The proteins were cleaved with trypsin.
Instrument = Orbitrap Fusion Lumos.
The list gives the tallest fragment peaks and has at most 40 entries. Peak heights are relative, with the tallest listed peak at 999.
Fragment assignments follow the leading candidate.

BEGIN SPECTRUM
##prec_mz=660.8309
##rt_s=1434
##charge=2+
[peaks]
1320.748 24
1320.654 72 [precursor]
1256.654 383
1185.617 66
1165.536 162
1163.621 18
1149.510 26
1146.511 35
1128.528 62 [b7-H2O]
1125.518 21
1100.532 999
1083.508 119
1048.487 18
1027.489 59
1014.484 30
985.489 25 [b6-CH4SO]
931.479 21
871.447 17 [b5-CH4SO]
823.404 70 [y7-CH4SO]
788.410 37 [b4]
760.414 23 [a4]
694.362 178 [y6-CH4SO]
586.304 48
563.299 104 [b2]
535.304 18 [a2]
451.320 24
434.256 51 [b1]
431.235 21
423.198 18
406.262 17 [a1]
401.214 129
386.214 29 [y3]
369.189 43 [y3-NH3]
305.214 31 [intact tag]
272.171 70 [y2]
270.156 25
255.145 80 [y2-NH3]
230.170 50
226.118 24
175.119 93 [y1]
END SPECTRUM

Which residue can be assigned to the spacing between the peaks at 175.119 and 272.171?
The match is proline (P): gap 97.052, residue mass 97.053.

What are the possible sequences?
#1 [TMTpro]-EEPQM[Oxidation]NPR	0.99

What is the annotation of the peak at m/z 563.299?
m/z 563.299 corresponds to b2, i.e. the first 2 residues (EE), charge 1+.

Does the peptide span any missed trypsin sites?
Zero missed sites.

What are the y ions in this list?
y1, y2 and y3.

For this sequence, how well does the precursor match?
From the calculated m/z, 660.8305, an error of +0.6 ppm follows.